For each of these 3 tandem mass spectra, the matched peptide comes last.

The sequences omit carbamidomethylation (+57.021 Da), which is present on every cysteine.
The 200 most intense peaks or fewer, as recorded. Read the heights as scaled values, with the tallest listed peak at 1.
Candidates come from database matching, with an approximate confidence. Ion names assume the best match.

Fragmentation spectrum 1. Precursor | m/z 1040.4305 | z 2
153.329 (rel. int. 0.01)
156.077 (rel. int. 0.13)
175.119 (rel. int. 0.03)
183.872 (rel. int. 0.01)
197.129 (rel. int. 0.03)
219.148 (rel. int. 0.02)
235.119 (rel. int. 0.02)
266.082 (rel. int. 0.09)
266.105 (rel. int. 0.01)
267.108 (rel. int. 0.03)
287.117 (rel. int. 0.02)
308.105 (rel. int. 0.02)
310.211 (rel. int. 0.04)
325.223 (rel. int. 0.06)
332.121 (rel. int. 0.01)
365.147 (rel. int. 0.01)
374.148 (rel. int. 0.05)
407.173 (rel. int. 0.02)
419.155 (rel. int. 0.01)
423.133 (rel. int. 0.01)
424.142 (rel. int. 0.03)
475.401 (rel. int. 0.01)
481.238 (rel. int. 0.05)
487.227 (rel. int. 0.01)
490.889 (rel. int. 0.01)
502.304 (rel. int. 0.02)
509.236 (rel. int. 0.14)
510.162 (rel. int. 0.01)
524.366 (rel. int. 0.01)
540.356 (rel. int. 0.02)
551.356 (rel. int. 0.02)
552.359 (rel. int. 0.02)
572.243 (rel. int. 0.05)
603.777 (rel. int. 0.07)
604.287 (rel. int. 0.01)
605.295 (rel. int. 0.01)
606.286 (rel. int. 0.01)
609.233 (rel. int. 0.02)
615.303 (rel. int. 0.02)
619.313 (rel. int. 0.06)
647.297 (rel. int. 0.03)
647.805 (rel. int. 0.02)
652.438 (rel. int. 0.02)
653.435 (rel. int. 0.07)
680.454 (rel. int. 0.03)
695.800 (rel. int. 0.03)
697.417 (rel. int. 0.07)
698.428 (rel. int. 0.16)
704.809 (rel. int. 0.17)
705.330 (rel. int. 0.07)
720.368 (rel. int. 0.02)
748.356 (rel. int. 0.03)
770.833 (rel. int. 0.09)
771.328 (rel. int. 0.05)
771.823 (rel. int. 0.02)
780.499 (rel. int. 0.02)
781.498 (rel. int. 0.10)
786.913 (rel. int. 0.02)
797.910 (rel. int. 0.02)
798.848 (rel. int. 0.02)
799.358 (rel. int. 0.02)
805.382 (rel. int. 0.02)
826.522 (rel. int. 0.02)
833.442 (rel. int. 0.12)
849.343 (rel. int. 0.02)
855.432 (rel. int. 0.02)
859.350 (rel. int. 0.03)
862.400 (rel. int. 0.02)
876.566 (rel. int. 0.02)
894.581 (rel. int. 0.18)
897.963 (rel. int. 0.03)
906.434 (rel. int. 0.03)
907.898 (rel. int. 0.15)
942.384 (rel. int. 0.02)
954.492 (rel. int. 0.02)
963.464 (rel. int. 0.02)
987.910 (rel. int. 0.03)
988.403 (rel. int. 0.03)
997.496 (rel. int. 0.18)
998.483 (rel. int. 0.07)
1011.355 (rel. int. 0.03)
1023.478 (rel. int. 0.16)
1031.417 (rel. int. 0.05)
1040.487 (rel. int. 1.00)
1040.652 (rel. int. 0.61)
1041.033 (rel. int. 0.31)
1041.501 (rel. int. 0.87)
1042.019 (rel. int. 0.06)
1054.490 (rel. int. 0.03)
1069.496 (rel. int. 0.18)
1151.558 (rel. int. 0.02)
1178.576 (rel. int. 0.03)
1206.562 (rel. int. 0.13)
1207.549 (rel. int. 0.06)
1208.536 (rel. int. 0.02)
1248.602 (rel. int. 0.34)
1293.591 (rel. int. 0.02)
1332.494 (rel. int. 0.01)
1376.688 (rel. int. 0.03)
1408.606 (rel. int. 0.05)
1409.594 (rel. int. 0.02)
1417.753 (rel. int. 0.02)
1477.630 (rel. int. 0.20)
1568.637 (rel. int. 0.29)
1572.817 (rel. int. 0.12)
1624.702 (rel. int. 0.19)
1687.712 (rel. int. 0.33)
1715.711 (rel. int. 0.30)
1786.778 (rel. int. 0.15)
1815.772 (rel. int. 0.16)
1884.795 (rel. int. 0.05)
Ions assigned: 266.082 y2 +CS, 365.147 y3 +V, 1011.355 y8, 1332.494 y11 +GTY, 619.313 b5, 748.356 b6 +E, 805.382 b7 +G, 906.434 b8 +T, 1069.496 b9 +Y, 1206.562 b10 +H, 603.777 b10²⁺, 1293.591 b11 +S, 647.297 b11²⁺, 1408.606 b12 +D, 704.809 b12²⁺, 1568.637 b13 +C, 1715.711 b14 +F, 907.898 b15²⁺ +V, 987.910 b16²⁺ +C, 695.800 b12-H2O²⁺, 849.343 b14-H2O²⁺, 219.148 a2, 720.368 a6, 1041.501 a9, 1687.712 a14, 1031.417 parent-H2O²⁺, 407.173 CFV internal, 423.133 DCF internal, 510.162 SDCF internal, 988.403 b16²⁺ M+1
Assignment: FVTRDEGTYHSDCFVCS, probability 0.99

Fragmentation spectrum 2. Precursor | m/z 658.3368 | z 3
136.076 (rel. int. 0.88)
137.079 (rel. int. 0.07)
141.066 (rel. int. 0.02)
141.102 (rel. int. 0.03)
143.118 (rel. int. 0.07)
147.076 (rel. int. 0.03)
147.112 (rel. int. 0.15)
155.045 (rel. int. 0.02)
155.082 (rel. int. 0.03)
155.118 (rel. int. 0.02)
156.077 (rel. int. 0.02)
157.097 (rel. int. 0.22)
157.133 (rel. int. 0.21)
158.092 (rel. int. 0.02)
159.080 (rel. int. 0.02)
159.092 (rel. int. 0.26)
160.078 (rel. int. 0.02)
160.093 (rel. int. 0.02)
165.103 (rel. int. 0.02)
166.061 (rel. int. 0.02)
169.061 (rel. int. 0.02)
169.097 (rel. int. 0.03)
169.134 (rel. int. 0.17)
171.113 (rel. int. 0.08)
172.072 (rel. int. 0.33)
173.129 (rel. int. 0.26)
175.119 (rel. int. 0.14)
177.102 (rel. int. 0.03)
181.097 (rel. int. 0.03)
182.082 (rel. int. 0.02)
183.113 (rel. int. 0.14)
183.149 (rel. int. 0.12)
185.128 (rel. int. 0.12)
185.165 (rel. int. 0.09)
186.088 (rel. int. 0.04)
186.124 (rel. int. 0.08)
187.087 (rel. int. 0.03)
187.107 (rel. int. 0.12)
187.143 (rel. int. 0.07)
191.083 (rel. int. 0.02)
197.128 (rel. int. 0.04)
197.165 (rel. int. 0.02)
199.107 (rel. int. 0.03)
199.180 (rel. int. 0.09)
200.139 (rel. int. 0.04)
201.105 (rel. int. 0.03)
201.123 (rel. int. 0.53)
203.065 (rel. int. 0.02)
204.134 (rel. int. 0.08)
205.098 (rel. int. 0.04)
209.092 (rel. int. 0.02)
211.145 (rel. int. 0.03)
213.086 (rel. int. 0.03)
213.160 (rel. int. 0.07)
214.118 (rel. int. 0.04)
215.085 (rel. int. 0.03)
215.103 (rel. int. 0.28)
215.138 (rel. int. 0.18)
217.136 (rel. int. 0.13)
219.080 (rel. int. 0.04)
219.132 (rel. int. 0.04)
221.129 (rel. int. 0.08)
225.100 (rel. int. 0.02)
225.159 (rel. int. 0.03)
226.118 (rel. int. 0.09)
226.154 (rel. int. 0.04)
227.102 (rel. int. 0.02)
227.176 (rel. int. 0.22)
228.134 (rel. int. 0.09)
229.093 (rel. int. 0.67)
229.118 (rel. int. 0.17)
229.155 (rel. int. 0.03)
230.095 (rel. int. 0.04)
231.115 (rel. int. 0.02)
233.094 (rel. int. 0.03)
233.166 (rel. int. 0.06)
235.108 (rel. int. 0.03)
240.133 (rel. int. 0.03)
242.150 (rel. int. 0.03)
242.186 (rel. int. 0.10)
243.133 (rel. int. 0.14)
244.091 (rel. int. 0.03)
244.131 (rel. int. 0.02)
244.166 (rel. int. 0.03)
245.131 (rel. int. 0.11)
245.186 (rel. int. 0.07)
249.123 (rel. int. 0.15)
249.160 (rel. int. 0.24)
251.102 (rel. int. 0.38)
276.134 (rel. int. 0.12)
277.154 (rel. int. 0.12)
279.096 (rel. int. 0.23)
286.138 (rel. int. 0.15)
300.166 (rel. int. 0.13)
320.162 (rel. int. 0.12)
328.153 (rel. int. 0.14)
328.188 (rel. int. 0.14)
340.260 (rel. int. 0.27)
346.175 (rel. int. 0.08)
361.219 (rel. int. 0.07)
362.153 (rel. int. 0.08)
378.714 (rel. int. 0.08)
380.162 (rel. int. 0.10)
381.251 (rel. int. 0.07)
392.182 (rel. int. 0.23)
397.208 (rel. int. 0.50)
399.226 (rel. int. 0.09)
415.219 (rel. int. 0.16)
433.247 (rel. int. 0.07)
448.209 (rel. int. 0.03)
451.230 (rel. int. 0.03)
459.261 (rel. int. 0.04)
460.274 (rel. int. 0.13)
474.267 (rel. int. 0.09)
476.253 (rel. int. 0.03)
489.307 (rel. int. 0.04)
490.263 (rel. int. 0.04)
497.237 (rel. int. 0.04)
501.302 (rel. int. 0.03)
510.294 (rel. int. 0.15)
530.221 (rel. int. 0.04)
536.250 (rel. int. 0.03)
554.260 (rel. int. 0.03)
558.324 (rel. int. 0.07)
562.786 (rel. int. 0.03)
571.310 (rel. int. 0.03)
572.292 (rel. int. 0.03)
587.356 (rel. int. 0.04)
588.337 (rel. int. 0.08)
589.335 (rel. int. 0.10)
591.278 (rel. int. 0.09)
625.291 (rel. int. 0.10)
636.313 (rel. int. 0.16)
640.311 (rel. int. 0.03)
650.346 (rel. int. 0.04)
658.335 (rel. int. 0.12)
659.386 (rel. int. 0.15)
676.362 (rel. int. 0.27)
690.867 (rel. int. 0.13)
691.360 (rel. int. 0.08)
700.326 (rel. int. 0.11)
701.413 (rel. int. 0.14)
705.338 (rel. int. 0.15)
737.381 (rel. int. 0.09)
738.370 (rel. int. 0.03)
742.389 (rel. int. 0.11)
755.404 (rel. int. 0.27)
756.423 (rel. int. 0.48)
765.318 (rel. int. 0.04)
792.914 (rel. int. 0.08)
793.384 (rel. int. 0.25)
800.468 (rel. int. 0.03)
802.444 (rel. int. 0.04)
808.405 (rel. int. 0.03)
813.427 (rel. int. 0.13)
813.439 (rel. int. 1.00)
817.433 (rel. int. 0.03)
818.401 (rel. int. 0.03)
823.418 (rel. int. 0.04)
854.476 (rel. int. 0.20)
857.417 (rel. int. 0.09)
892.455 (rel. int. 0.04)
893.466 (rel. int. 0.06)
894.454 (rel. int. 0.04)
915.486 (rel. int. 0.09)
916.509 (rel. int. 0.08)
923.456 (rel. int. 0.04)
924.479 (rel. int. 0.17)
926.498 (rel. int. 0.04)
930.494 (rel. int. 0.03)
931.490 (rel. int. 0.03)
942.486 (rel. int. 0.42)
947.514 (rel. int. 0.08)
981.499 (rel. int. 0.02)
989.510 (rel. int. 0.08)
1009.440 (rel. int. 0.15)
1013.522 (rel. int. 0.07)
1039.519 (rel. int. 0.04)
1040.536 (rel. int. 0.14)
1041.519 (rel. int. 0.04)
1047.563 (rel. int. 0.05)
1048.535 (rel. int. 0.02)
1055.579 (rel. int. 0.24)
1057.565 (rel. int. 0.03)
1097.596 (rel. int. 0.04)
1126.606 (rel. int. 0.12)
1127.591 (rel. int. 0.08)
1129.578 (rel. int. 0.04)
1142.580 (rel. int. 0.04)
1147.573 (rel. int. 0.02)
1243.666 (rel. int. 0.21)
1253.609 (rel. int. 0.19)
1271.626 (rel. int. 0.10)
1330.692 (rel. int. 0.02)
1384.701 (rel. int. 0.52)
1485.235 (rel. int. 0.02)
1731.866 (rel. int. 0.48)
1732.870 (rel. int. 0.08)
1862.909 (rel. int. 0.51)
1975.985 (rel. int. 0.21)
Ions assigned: 147.112 y1 +K, 460.274 y4 +AEI, 588.337 y5 +Q, 756.423 y7 +PA, 378.714 y7²⁺, 813.439 y8 +G, 942.486 y9 +E, 1055.579 y10 +I, 1126.606 y11 +A, 1330.692 y13 +GF, 823.418 y16²⁺ +DSL, 172.072 b2 +[Carbamyl]-GA, 229.093 b3 +G, 530.221 b6 +VDS, 700.326 b8 +LG, 242.186 y2-H2O, 571.310 y5-NH3, 924.479 y9-H2O, 892.455 y18-H2O²⁺, 625.291 b7-H2O, 658.335 parent³⁺, 226.118 GPA internal, 228.134 AGV internal, 276.134 GFA internal, 397.208 IEGP internal, 415.219 VDSL internal, 497.237 PAQAE internal, 230.095 b3 M+1
Assignment: [Carbamyl]-GAGVDSLGFAIEGPAQAEIK, probability 0.90

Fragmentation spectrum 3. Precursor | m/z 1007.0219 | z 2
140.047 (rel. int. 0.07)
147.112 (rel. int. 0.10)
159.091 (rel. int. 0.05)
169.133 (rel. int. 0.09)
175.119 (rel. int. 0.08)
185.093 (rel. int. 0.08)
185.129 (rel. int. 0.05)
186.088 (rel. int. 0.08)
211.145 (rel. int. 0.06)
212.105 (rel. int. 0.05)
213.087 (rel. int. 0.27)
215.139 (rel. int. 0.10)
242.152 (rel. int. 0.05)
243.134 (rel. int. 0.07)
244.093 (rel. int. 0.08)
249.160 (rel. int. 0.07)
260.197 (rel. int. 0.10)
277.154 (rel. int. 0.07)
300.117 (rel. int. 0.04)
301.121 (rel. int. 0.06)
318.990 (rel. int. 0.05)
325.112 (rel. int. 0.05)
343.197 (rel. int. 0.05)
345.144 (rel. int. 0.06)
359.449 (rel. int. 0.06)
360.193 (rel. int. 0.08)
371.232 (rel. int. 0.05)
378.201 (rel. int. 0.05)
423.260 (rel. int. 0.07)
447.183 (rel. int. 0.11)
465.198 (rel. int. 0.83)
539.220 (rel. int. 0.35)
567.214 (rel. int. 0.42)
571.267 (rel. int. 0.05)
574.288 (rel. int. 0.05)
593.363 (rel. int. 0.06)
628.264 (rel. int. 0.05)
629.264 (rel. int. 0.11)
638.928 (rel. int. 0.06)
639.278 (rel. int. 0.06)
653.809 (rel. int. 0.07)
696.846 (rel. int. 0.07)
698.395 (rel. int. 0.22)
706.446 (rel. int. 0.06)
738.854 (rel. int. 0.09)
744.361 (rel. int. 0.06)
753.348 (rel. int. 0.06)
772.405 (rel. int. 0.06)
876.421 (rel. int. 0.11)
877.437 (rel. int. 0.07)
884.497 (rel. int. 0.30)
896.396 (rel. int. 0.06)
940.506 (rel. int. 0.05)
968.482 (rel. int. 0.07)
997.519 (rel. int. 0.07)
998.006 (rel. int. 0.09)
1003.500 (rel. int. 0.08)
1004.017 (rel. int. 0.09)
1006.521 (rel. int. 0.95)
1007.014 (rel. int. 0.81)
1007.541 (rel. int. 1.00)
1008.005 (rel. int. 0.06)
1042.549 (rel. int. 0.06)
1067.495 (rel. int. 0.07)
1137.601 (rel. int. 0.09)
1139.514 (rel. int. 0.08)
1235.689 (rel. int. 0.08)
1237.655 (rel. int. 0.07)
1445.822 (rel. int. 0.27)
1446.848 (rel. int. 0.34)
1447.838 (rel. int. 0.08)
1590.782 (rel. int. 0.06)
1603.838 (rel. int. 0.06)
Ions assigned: 147.112 y1 +K, 260.197 y2 +I, 423.260 y3 +Y, 593.363 y5 +GL, 706.446 y6 +I, 1235.689 y11, 1445.822 y13 +PI, 244.093 b2 +DQ, 567.214 b5 +EGH, 876.421 b8 +PIV, 738.854 b14²⁺, 940.506 y17-NH3²⁺, 345.144 a3, 539.220 a5, 997.519 parent-H2O²⁺, 998.006 parent-NH3²⁺, 1006.521 parent²⁺
Assignment: DQEGHPIVATEEIGLYIK via the M+1 peak, probability 0.99

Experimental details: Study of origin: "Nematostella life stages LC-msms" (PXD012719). organism=Nematostella vectensis. Cleaved with trypsin. Acquired on Q Exactive. The peak lists were processed by MaxQuant, which moves fragments of known charge to their 1+ m/z.